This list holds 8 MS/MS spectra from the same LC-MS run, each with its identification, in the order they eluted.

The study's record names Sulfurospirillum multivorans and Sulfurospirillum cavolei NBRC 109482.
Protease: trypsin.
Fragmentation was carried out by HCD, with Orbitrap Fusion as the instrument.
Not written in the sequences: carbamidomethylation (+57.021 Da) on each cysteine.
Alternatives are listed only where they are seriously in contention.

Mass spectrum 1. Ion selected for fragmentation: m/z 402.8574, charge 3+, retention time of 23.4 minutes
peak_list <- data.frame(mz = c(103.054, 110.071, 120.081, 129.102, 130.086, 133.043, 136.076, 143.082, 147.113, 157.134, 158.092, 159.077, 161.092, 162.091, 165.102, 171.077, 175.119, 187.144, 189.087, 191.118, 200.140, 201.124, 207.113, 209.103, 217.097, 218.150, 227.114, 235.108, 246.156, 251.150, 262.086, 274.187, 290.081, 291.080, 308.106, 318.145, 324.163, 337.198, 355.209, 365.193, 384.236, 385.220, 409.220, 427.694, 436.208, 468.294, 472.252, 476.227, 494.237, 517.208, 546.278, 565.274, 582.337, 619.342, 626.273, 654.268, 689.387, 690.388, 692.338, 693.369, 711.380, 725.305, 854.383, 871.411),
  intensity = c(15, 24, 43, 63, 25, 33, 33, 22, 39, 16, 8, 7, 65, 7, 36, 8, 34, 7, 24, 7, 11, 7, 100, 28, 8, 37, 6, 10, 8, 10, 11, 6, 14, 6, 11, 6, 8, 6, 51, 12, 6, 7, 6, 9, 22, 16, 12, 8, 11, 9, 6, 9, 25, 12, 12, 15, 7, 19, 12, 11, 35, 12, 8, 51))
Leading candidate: TSFCENLHAK
Reliability: very strong, 99%
Peak assignments: imm. H (110.071), imm. F (120.081), y1-H2O (129.102), y1-NH3 (130.086), imm. C(cam) (133.043), y1 (147.113), a2 (161.092), b2-H2O (171.077), b2 (189.087), y2-H2O (200.140), y2-NH3 (201.124), int(SF-CO) (207.113), int(HA) (209.103), int(SF-H2O) (217.097), y2 (218.150), int(SF) (235.108), int(LH) (251.150), int(CE-CO) (262.086), int(CE) (290.081), int(FC) (308.106), b3-H2O (318.145), y3-H2O (337.198), y3 (355.209), int(NLH) (365.193), y7-NH3++ (427.694), y7++ (436.208), y4 (468.294), int(ENLH) (494.237), int(CENL) (517.208), y5 (582.337), y6-H2O (693.369), y6 (711.380), y7-NH3 (854.383), y7 (871.411)

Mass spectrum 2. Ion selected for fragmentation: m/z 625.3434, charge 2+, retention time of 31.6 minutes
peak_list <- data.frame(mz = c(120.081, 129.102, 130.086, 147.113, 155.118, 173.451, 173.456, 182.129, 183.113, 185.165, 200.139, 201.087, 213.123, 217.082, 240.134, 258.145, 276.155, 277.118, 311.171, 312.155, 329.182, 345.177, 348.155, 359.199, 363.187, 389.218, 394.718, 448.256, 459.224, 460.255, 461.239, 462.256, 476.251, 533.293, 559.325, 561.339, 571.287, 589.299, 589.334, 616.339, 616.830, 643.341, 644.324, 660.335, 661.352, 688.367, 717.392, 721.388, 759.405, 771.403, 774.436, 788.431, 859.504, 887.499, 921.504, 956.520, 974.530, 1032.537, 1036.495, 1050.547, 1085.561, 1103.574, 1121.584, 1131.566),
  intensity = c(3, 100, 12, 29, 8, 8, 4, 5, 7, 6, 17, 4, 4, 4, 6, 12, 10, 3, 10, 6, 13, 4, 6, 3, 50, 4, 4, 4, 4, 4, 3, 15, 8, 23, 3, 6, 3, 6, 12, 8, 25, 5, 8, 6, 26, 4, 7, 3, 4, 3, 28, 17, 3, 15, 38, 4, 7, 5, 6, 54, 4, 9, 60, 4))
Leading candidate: KAEFIQAVSEK
Reliability: very strong, 99%
Peak assignments: imm. F (120.081), y1-H2O (129.102), y1-NH3 (130.086), y1 (147.113), b2-H2O (182.129), b2-NH3 (183.113), b2 (200.139), int(AE) (201.087), int(SE) (217.082), y2-H2O (258.145), y2 (276.155), int(EF) (277.118), b3-H2O (311.171), b3-NH3 (312.155), b3 (329.182), y3-H2O (345.177), int(AEF) (348.155), b6++ (359.199), y3 (363.187), int(FIQ) (389.218), b7++ (394.718), a4 (448.256), b4-NH3 (459.224), int(FIQA) (460.255), int(AEFI) (461.239), y4 (462.256), b4 (476.251), y5 (533.293), a5 (561.339), b5 (589.334), p-H2O++ (616.339), p-NH3++ (616.830), y6-H2O (643.341), y6-NH3 (644.324), y6 (661.352), b6 (717.392), b7-NH3 (771.403), y7 (774.436), b7 (788.431), a8 (859.504), b8 (887.499), y8 (921.504), b9-H2O (956.520), b9 (974.530), y9-H2O (1032.537), y9 (1050.547), b10-H2O (1085.561), b10 (1103.574), y10 (1121.584)

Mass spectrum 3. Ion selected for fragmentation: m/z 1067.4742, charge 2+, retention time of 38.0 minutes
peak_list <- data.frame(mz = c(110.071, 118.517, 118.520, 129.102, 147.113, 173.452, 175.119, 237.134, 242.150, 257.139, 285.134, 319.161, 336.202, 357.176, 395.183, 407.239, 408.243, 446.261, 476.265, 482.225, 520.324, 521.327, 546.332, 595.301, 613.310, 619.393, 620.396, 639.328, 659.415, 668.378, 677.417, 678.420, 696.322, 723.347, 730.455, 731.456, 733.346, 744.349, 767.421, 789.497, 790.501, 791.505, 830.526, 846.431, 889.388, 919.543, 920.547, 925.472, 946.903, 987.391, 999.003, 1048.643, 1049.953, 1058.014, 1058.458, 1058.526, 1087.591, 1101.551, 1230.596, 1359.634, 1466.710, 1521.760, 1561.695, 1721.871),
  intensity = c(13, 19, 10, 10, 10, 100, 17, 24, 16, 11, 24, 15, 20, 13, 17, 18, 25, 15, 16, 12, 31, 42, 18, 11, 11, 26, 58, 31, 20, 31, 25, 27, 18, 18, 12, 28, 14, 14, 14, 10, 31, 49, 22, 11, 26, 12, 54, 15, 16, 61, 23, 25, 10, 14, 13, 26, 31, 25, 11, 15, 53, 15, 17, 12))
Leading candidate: LQDSESDEEGNYKYGMIR
Reliability: very strong, 99%
Peak assignments: y1 (175.119), b2 (242.150), b3 (357.176), y4 (476.265), y5 (639.328), y6 (767.421), y15++ (889.388), y16++ (946.903), y9 (1101.551), y10 (1230.596), y11 (1359.634), y13 (1561.695)

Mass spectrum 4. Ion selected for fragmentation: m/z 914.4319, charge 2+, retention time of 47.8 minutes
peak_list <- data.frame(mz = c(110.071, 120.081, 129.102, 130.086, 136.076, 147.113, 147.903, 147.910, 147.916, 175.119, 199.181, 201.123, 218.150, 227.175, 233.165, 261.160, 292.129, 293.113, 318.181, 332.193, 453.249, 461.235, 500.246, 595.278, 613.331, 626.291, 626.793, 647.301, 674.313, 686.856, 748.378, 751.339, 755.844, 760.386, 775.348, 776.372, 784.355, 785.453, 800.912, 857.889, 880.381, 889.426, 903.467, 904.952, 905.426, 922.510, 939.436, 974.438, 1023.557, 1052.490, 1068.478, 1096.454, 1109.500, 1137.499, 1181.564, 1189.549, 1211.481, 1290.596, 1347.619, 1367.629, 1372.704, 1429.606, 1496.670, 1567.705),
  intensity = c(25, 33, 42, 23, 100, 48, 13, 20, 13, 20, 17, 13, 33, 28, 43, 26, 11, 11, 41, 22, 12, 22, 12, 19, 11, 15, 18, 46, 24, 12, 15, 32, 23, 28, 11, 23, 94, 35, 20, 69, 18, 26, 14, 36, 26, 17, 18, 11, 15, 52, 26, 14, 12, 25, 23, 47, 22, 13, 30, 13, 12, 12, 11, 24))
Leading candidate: IFGYGTHYEIGEENAK
Reliability: very strong, 99%
Peak assignments: imm. H (110.071), imm. F (120.081), y1-H2O (129.102), y1-NH3 (130.086), imm. Y (136.076), y1 (147.113), y2-NH3 (201.123), y2 (218.150), a2 (233.165), b2 (261.160), int(YE) (293.113), b3 (318.181), y3 (332.193), y4 (461.235), y10++ (595.278), y6 (647.301), y12++ (674.313), a7 (748.378), y13++ (755.844), y7 (760.386), y14-H2O++ (775.348), b7 (776.372), y14++ (784.355), y15++ (857.889), y8 (889.426), p-H2O++ (905.426), b8 (939.436), y9 (1052.490), b9 (1068.478), b10 (1181.564), y10 (1189.549), y11 (1290.596), y12 (1347.619), b12 (1367.629), b13 (1496.670), y14 (1567.705)

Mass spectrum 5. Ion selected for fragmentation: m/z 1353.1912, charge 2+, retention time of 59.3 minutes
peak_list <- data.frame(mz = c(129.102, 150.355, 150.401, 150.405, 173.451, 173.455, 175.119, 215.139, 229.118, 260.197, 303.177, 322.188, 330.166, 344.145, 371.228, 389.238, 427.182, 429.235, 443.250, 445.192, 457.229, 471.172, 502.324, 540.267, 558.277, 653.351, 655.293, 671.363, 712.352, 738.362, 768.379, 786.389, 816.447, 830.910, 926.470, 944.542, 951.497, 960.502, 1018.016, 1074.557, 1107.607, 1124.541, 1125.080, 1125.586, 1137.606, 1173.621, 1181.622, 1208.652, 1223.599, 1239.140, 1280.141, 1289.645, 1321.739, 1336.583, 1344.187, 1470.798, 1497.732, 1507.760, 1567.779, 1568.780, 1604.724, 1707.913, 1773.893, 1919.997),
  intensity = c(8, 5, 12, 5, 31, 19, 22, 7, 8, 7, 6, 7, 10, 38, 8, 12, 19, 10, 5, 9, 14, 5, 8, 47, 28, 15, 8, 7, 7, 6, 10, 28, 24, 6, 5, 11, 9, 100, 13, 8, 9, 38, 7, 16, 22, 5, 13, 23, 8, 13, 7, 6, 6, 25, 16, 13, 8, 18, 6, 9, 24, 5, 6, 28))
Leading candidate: IDDLTIDPDEEKITYKGQEIELK
Reliability: very strong, 99%
Peak assignments: y1-H2O (129.102), int(LT) (215.139), b2 (229.118), y2 (260.197), int(DLT) (330.166), b3 (344.145), y3-H2O (371.228), y3 (389.238), a4 (429.235), int(DLTI) (443.250), int(DDLT) (445.192), b4 (457.229), int(PDEE) (471.172), y4 (502.324), b5-H2O (540.267), b5 (558.277), b6-H2O (653.351), b6 (671.363), int(PDEEKI) (712.352), b7-H2O (768.379), b7 (786.389), y7 (816.447), y8 (944.542), y16-H2O++ (951.497), y16++ (960.502), y17++ (1018.016), y18++ (1074.557), y9 (1107.607), y19++ (1125.080), y19++ isotope (1125.586), y20++ (1181.622), y10 (1208.652), b21++ (1223.599), y21++ (1239.140), b22++ (1280.141), y11 (1321.739), p-H2O++ (1344.187), b13 (1497.732), y14 (1707.913), y16 (1919.997)

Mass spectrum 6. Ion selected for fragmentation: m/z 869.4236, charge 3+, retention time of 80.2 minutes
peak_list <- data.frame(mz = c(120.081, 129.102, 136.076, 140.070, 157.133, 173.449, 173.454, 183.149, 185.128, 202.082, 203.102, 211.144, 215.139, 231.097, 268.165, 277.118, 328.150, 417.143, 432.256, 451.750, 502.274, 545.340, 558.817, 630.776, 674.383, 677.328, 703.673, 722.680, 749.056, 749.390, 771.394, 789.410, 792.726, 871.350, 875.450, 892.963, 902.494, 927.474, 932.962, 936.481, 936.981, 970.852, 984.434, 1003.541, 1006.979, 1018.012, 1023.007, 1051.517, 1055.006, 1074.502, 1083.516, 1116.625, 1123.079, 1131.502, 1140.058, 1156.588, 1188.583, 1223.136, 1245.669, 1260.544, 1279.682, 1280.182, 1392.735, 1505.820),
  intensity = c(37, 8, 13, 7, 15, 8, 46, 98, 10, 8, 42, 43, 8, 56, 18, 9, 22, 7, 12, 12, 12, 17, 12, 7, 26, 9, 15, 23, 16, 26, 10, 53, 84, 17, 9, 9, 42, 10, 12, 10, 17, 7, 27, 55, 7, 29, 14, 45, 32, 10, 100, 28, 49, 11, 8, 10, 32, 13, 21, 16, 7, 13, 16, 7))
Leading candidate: TEPIGPM(ox)DEDLFELTLDEIREK
Reliability: very strong, 99%
Peak assignments: imm. F (120.081), y1-H2O (129.102), int(PI-CO) (183.149), a2 (203.102), int(PI) (211.144), int(LT) (215.139), b2 (231.097), int(PIG) (268.165), int(FE) (277.118), b3 (328.150), int(GPM(ox)D) (417.143), y3 (432.256), y7++ (451.750), y8++ (502.274), y4 (545.340), y9++ (558.817), y5 (674.383), y6-H2O (771.394), y6 (789.410), y20+++ (792.726), y14++ (875.450), y7 (902.494), y15++ (932.962), y8 (1003.541), y17-CH4SO++ (1023.007), y18-CH4SO++ (1051.517), y17++ (1055.006), y18-H2O++ (1074.502), y18++ (1083.516), y9 (1116.625), y19++ (1140.058), y20-CH4SO++ (1156.588), y20++ (1188.583), y10 (1245.669), y11 (1392.735), y12 (1505.820)

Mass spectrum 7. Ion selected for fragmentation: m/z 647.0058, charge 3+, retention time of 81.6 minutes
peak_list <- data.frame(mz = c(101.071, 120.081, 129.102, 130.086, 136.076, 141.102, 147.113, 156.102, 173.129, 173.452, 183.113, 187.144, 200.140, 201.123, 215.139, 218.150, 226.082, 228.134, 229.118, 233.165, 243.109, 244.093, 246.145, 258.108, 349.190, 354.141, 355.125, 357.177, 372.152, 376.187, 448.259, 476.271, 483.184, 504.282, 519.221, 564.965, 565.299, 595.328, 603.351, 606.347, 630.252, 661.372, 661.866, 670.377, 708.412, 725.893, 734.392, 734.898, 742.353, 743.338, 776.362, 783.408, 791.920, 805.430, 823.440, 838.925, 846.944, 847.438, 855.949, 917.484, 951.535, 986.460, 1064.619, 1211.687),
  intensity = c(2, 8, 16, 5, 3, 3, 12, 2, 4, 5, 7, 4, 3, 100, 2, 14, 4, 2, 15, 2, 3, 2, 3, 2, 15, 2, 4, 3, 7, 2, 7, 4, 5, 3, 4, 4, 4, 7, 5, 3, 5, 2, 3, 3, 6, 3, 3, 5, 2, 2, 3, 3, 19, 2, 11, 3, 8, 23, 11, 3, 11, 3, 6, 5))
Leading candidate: DLQNEQFIKDLFVMAK
Reliability: very strong, 99%
Peak assignments: imm. Q (101.071), imm. F (120.081), y1-H2O (129.102), y1-NH3 (130.086), y1 (147.113), y2-H2O (200.140), a2 (201.123), y2 (218.150), int(NE-H2O) (226.082), b2 (229.118), int(QN) (243.109), int(NE) (244.093), int(EQ) (258.108), y3 (349.190), int(QNE-H2O) (354.141), b3 (357.177), int(QNE) (372.152), int(DLF) (376.187), y4 (448.259), y8++ (476.271), int(FIKD) (504.282), int(NEQF) (519.221), y5 (595.328), y10++ (606.347), y11-H2O++ (661.372), y11-NH3++ (661.866), y11++ (670.377), y6 (708.412), y12-H2O++ (725.893), y12++ (734.898), y13-NH3++ (783.408), y13++ (791.920), y7-H2O (805.430), y7 (823.440), y14-H2O++ (846.944), y14-NH3++ (847.438), y14++ (855.949), y8 (951.535), y9 (1064.619), y10 (1211.687)

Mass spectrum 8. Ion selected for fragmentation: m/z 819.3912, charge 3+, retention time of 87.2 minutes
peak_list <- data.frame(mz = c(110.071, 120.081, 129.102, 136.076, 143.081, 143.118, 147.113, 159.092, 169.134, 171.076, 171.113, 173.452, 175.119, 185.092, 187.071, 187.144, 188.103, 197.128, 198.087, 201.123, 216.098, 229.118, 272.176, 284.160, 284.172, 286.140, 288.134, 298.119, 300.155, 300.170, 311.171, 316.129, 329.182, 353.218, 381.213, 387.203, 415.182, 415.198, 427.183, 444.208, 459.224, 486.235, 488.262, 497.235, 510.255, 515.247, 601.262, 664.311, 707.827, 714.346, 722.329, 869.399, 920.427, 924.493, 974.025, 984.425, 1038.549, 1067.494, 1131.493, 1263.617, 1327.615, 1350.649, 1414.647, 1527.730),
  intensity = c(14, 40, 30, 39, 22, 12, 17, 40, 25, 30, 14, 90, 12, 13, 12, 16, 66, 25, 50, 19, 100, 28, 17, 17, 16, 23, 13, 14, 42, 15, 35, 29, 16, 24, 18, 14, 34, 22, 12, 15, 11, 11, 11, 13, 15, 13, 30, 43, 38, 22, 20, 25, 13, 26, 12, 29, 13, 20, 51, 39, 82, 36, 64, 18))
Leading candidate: NTIDAVEWISPVFDFSM(ox)GFHK
Reliability: very strong, 99%
Peak assignments: imm. H (110.071), imm. F (120.081), y1-H2O (129.102), int(AV-CO) (143.118), y1 (147.113), imm. W (159.092), int(PV-CO) (169.134), int(AV) (171.113), int(SP) (185.092), int(DA) (187.071), a2 (188.103), int(PV) (197.128), b2-H2O (198.087), int(IS) (201.123), b2 (216.098), int(ID) (229.118), int(WI-CO) (272.176), int(SPV) (284.160), y2 (284.172), int(DAV) (286.140), int(EW-CO) (288.134), int(EW-H2O) (298.119), int(IDA) (300.155), int(WI) (300.170), b3-H2O (311.171), int(EW) (316.129), b3 (329.182), int(WIS) (387.203), int(DAVE) (415.182), int(VEW) (415.198), b4-NH3 (427.183), b4 (444.208), int(PVFD) (459.224), int(AVEW) (486.235), y4 (488.262), b5-H2O (497.235), b5 (515.247), y11++ (664.311), y12++ (707.827), y6 (722.329), y7 (869.399), y8-CH4SO (920.427), y8 (984.425), y9-CH4SO (1067.494), y9 (1131.493), y11-CH4SO (1263.617), y11 (1327.615), y12-CH4SO (1350.649), y12 (1414.647), y13 (1527.730)